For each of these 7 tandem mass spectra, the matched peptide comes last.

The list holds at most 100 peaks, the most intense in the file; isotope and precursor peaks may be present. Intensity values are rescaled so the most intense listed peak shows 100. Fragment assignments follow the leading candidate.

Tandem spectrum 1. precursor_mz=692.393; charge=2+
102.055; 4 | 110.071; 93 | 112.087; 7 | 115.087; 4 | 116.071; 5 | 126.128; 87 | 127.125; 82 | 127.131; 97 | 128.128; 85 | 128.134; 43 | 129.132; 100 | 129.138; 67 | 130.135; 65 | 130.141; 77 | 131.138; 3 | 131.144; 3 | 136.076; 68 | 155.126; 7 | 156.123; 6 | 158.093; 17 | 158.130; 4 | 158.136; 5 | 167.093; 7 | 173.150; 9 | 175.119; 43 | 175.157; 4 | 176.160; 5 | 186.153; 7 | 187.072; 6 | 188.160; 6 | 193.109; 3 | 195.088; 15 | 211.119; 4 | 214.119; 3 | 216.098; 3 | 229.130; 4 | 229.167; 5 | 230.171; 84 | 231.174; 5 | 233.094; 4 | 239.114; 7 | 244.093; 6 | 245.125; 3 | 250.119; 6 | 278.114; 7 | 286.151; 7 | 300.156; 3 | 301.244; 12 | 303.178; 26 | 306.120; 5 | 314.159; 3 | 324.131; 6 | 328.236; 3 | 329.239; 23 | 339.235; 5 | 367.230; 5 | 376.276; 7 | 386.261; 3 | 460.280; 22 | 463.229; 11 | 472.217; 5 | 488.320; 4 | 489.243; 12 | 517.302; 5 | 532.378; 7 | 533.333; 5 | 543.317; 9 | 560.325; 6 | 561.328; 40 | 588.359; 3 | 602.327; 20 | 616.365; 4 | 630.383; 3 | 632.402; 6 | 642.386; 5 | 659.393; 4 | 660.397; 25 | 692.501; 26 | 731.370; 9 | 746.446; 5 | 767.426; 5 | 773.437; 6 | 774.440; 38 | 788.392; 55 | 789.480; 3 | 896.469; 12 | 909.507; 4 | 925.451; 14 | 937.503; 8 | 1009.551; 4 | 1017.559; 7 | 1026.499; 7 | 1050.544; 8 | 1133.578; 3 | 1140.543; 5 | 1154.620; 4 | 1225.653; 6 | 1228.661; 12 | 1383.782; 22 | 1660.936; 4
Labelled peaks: 175.119 = y1 +R, 488.320 = y4 +LLS, 1017.559 = y9, 367.230 = b1 +[TMT6plex]-H, 767.426 = b5, 896.469 = b6 +E, 1009.551 = b7 +L, 158.093 = y1-NH3, 245.125 = y2-NH3, 339.235 = a1, 1383.782 = precursor, 102.055 = immonium E, 110.071 = immonium H, 112.087 = immonium R-NH3, 230.171 = tag ion, 126.128 = reporter ion, 127.125 = reporter ion, 127.131 = reporter ion, 128.128 = reporter ion, 128.134 = reporter ion, 129.132 = reporter ion, 129.138 = reporter ion, 130.135 = reporter ion, 130.141 = reporter ion, 131.138 = reporter ion, 131.144 = reporter ion, 231.174 = tag ion 13C
Peptide: [TMT6plex]-HGLTEELLSR
Probability: 98%
Share of listed intensity explained: 59%
Source protein: E3 ubiquitin-protein ligase HECTD1 (HECTD1, Q9ULT8)
Neutral mass: 1382.771 Da
Stretches of unproven order: G2-E5, L8-S9

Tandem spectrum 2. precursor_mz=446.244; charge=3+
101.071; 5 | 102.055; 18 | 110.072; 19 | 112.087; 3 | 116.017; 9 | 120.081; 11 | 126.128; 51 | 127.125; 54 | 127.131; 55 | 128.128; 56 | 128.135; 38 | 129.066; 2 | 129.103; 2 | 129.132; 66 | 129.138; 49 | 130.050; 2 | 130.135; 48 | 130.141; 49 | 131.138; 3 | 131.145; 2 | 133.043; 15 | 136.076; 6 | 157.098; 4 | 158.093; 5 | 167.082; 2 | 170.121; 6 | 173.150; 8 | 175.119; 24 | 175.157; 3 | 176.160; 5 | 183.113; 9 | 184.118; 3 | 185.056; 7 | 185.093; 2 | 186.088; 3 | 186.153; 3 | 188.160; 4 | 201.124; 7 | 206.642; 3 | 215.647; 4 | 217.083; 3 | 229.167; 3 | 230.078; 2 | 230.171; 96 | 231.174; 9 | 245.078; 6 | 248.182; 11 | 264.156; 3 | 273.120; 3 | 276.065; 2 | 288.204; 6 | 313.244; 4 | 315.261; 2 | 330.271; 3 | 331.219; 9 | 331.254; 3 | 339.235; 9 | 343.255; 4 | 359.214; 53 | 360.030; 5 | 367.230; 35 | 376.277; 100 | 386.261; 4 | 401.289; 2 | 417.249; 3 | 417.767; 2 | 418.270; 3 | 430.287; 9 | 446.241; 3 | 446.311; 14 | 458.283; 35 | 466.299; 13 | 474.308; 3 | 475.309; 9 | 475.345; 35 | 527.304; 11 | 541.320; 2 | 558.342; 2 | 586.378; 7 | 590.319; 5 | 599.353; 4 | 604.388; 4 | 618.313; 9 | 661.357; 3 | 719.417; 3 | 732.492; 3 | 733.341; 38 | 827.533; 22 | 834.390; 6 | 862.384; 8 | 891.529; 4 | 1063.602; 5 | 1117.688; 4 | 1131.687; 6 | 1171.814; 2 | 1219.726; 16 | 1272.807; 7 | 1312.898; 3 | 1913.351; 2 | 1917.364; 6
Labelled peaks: 376.277 = y1 +K[TMT6plex], 475.345 = y2 +V, 604.388 = y3 +E, 719.417 = y4 +D, 359.214 = b1 +[TMT6plex]-E, 458.283 = b2 +V, 618.313 = b3 +C[Carbamidomethyl], 733.341 = b4 +D, 862.384 = b5 +E, 586.378 = y3-H2O, 331.219 = a1, 430.287 = a2, 590.319 = a3, 834.390 = a5, 102.055 = immonium E, 133.043 = immonium C(cam), 230.171 = tag ion, 126.128 = reporter ion, 127.125 = reporter ion, 127.131 = reporter ion, 128.128 = reporter ion, 128.135 = reporter ion, 129.132 = reporter ion, 129.138 = reporter ion, 130.135 = reporter ion, 130.141 = reporter ion, 131.138 = reporter ion, 131.145 = reporter ion, 231.174 = tag ion 13C
Peptide: [TMT6plex]-EVC[Carbamidomethyl]DEVK[TMT6plex]
Probability: 99%
Share of listed intensity explained: 69%
Source protein: Serine hydroxymethyltransferase, mitochondrial (SHMT2, P34897)
Neutral mass: 1335.710 Da
Stretches of unproven order: none

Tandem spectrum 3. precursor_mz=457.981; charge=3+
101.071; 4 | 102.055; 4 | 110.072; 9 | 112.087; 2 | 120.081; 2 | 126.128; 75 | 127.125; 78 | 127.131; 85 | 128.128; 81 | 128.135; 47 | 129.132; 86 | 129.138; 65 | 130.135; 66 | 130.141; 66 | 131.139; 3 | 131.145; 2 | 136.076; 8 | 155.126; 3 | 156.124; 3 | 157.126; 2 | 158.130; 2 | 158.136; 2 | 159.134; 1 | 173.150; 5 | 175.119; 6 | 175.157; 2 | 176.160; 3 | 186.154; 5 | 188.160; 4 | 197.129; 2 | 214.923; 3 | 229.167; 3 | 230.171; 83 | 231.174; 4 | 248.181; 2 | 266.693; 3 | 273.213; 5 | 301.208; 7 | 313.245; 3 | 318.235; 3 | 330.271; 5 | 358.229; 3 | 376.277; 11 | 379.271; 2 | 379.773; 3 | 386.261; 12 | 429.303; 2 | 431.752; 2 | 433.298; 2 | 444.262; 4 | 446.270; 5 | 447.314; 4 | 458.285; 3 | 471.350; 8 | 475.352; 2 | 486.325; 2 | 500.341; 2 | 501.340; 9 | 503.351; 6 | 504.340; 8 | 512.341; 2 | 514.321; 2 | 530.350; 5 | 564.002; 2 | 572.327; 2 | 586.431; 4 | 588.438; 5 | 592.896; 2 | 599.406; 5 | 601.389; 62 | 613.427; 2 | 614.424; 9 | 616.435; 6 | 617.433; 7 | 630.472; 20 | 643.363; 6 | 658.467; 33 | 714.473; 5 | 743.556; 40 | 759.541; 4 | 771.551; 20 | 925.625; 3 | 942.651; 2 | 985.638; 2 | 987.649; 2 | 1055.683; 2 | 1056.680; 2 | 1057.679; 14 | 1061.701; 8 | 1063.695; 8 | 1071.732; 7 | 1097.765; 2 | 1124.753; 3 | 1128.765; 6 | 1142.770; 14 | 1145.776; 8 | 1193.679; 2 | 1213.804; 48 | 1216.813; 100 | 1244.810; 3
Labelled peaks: 447.314 = y2 +K[TMT6plex]A, 504.340 = y3 +G, 601.389 = y4 +P, 714.473 = y5 +I, 1071.732 = y6 +K[TMT6plex], 301.208 = b1 +[TMT6plex]-A, 658.467 = b2 +K[TMT6plex], 771.551 = b3 +I, 925.625 = b5 +PG, 429.303 = y2-H2O, 486.325 = y3-H2O, 273.213 = a1, 630.472 = a2, 743.556 = a3, 512.341 = internal-PGK[TMT6plex], 230.171 = tag ion, 126.128 = reporter ion, 127.125 = reporter ion, 127.131 = reporter ion, 128.128 = reporter ion, 128.135 = reporter ion, 129.132 = reporter ion, 129.138 = reporter ion, 130.135 = reporter ion, 130.141 = reporter ion, 131.139 = reporter ion, 131.145 = reporter ion, 231.174 = tag ion 13C
Peptide: [TMT6plex]-AK[TMT6plex]IPGK[TMT6plex]A
Probability: 98%
Share of listed intensity explained: 68%
Source protein: Zinc finger CCCH domain-containing protein 18 (ZC3H18, Q86VM9)
Neutral mass: 1370.921 Da
Stretches of unproven order: K6-A7

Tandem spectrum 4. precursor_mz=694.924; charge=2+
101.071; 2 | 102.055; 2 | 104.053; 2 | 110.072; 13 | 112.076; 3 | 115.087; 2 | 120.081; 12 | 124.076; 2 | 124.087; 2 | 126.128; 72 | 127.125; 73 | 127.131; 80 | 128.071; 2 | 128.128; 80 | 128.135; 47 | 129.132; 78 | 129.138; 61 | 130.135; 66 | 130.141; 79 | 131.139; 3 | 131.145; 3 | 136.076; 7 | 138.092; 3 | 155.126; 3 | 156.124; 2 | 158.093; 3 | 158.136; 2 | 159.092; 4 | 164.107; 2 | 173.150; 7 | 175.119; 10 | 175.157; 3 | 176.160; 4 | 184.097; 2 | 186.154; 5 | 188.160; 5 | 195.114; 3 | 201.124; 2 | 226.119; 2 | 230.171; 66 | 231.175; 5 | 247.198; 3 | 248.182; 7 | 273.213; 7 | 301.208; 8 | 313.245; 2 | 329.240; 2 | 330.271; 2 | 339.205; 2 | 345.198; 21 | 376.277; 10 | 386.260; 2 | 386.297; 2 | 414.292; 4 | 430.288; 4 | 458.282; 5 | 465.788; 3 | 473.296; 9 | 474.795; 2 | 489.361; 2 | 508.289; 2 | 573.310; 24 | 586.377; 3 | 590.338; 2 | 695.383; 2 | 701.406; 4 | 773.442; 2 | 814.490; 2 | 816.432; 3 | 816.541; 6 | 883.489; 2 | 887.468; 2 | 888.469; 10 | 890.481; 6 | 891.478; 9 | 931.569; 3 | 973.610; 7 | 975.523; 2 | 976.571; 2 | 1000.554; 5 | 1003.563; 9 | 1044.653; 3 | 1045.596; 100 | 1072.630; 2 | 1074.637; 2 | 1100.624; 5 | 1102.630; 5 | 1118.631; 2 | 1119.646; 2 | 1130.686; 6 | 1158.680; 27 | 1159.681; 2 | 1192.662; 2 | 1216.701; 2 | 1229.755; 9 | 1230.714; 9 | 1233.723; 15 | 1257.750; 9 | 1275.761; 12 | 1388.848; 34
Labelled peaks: 816.541 = y5, 931.569 = y6 +D, 1044.653 = y7 +I, 345.198 = b1 +[TMT6plex]-D, 458.282 = b2 +I, 573.310 = b3 +D, 465.788 = b4^2+ +K[TMT6plex], 1045.596 = b5 +D, 1158.680 = b6 +L, 1257.750 = b7 +V, 430.288 = a2, 1130.686 = a6, 1229.755 = a7, 1388.848 = precursor, 586.377 = internal-IDK[TMT6plex], 701.406 = internal-IDK[TMT6plex]D, 230.171 = tag ion, 126.128 = reporter ion, 127.125 = reporter ion, 127.131 = reporter ion, 128.128 = reporter ion, 128.135 = reporter ion, 129.132 = reporter ion, 129.138 = reporter ion, 130.135 = reporter ion, 130.141 = reporter ion, 131.139 = reporter ion, 131.145 = reporter ion, 231.175 = tag ion 13C, 1159.681 = b6 13C
Peptide: [TMT6plex]-DIDK[TMT6plex]DLVI
Probability: 99%
Share of listed intensity explained: 77%
Source protein: SPARC (SPARC, P09486)
Neutral mass: 1387.833 Da
Stretches of unproven order: none

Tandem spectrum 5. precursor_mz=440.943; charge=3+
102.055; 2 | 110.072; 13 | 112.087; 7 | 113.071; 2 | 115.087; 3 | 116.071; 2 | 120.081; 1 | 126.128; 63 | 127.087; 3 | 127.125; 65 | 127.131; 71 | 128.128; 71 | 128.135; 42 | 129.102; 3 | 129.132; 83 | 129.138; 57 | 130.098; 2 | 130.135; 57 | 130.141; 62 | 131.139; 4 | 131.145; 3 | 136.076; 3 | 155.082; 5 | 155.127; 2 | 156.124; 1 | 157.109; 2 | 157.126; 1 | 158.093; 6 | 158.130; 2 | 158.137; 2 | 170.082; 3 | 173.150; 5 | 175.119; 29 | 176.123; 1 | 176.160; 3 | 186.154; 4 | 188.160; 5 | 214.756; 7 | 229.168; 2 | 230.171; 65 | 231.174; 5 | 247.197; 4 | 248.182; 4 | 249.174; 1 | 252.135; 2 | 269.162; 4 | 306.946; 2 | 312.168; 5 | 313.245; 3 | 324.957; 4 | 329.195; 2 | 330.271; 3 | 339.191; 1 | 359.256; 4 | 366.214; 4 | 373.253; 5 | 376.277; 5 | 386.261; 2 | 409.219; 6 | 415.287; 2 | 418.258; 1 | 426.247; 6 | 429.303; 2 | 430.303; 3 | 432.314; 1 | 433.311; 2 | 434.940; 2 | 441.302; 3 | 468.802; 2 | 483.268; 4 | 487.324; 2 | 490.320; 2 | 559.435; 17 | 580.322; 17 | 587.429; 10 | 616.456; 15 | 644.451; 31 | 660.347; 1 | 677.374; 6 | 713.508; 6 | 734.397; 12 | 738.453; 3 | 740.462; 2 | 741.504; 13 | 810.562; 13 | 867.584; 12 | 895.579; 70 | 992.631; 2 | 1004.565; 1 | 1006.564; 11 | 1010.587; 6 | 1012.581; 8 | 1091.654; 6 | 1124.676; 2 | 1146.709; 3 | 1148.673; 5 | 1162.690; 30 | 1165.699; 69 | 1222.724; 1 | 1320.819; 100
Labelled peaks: 175.119 = y1 +R, 329.195 = y3 +PG, 426.247 = y4 +P, 483.268 = y5 +G, 580.322 = y6 +P, 677.374 = y7 +P, 339.191 = y7^2+, 734.397 = y8 +G, 587.429 = b1 +[TMT6plex]-K[TMT6plex], 644.451 = b2 +G, 741.504 = b3 +P, 895.579 = b5 +PG, 992.631 = b6 +P, 1146.709 = b8 +PG, 157.109 = y1-H2O, 158.093 = y1-NH3, 312.168 = y3-NH3, 409.219 = y4-NH3, 660.347 = y7-NH3, 559.435 = a1, 616.456 = a2, 713.508 = a3, 867.584 = a5, 434.940 = precursor-H2O^3+, 1320.819 = precursor, 252.135 = internal-GPP, 112.087 = immonium R-NH3, 230.171 = tag ion, 126.128 = reporter ion, 127.125 = reporter ion, 127.131 = reporter ion, 128.128 = reporter ion, 128.135 = reporter ion, 129.132 = reporter ion, 129.138 = reporter ion, 130.135 = reporter ion, 130.141 = reporter ion, 131.139 = reporter ion, 131.145 = reporter ion, 176.123 = y1 13C, 231.174 = tag ion 13C
Peptide: [TMT6plex]-K[TMT6plex]GPPGPPGR
Probability: 99%
Share of listed intensity explained: 78%
Source protein: Coiled-coil and C2 domain-containing protein 1A (CC2D1A, Q6P1N0)
Neutral mass: 1319.807 Da
Stretches of unproven order: P7-G8

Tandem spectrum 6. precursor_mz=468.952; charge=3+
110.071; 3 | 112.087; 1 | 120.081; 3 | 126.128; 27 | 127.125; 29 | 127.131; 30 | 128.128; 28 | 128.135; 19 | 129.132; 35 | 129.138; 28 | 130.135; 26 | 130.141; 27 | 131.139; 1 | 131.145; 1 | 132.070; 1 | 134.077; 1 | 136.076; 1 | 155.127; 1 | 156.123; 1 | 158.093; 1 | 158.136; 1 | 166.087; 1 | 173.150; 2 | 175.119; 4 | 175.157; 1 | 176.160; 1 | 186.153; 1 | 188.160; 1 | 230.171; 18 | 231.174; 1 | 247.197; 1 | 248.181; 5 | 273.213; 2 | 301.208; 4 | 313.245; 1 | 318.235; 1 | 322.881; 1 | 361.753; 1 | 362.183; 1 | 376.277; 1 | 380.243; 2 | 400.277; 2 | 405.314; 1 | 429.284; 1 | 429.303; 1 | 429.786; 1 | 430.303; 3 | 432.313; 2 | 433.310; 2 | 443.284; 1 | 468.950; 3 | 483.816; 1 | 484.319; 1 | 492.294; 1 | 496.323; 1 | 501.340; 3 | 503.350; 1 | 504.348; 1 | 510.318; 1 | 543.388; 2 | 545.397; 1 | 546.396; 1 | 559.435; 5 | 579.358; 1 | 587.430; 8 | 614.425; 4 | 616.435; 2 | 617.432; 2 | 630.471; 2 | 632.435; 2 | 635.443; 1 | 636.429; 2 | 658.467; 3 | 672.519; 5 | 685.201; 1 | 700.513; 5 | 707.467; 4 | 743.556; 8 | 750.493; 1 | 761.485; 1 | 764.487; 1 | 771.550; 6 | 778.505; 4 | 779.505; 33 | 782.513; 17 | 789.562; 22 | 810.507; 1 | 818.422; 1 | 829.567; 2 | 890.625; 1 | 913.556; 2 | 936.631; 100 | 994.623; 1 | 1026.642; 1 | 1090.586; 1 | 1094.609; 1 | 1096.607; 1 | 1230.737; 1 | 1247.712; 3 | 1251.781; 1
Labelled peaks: 175.119 = y1 +R, 492.294 = y4 +LFG, 818.422 = y6 +YY, 587.430 = b1 +[TMT6plex]-K[TMT6plex], 750.493 = b2 +Y, 913.556 = b3 +Y, 1026.642 = b4 +L, 1230.737 = b6 +FG, 158.093 = y1-NH3, 362.183 = y3-NH3, 559.435 = a1, 468.950 = precursor^3+, 112.087 = immonium R-NH3, 120.081 = immonium F, 136.076 = immonium Y, 230.171 = tag ion, 126.128 = reporter ion, 127.125 = reporter ion, 127.131 = reporter ion, 128.128 = reporter ion, 128.135 = reporter ion, 129.132 = reporter ion, 129.138 = reporter ion, 130.135 = reporter ion, 130.141 = reporter ion, 131.139 = reporter ion, 131.145 = reporter ion, 231.174 = tag ion 13C
Peptide: [TMT6plex]-K[TMT6plex]YYLFGR
Probability: 90%
Share of listed intensity explained: 51%
Source protein: Nuclear inhibitor of protein phosphatase 1 (PPP1R8, Q12972)
Neutral mass: 1403.834 Da
Stretches of unproven order: F5-G6

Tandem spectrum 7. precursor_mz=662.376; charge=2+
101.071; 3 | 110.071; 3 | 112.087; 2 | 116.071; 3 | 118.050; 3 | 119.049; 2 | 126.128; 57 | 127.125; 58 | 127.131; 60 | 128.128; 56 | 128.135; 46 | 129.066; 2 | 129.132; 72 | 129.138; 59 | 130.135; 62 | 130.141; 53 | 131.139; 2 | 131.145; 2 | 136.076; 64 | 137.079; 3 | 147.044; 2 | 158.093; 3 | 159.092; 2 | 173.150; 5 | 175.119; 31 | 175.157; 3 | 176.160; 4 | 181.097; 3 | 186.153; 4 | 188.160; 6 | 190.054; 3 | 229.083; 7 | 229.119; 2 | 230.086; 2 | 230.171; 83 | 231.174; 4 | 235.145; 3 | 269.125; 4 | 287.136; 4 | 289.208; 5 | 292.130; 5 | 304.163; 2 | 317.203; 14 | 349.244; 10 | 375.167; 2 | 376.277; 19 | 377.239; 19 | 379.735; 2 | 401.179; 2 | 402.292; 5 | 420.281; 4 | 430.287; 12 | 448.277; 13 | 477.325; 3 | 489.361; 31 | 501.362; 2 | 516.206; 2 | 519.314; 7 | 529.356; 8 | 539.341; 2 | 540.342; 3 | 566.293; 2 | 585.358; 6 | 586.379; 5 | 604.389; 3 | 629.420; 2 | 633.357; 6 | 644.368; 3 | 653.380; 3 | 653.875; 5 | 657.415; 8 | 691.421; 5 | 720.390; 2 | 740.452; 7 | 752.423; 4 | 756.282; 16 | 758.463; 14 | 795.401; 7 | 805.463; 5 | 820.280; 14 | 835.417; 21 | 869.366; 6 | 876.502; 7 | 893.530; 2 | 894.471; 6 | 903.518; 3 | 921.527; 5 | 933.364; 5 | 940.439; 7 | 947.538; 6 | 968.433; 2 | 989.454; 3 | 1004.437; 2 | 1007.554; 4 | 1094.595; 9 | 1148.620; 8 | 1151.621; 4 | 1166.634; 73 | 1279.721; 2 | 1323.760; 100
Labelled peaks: 175.119 = y1 +R, 304.163 = y2 +E, 566.293 = y4 +YV, 795.401 = y7 +GAT, 894.471 = y8 +V, 1007.554 = y9 +L, 317.203 = b1 +[TMT6plex]-S, 430.287 = b2 +L, 529.356 = b3 +V, 586.379 = b4 +G, 657.415 = b5 +A, 758.463 = b6 +T, 921.527 = b7 +Y, 158.093 = y1-NH3, 287.136 = y2-NH3, 740.452 = b6-H2O, 903.518 = b7-H2O, 289.208 = a1, 402.292 = a2, 501.362 = a3, 629.420 = a5, 893.530 = a7, 653.380 = precursor-H2O^2+, 112.087 = immonium R-NH3, 136.076 = immonium Y, 230.171 = tag ion, 126.128 = reporter ion, 127.125 = reporter ion, 127.131 = reporter ion, 128.128 = reporter ion, 128.135 = reporter ion, 129.132 = reporter ion, 129.138 = reporter ion, 130.135 = reporter ion, 130.141 = reporter ion, 131.139 = reporter ion, 131.145 = reporter ion, 137.079 = immonium Y 13C, 231.174 = tag ion 13C
Peptide: [TMT6plex]-SLVGATYVER
Probability: 99%
Share of listed intensity explained: 62%
Source protein: Threonine synthase-like 1 (THNSL1, Q8IYQ7)
Neutral mass: 1322.737 Da
Stretches of unproven order: none

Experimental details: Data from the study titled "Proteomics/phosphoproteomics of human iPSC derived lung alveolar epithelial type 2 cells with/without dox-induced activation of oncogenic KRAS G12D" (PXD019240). The biological material was derived from Homo sapiens. Proteolysis: trypsin. Instrument = Q Exactive HF-X. Fragment peaks have been charge-reduced to 1+ wherever their charge could be determined.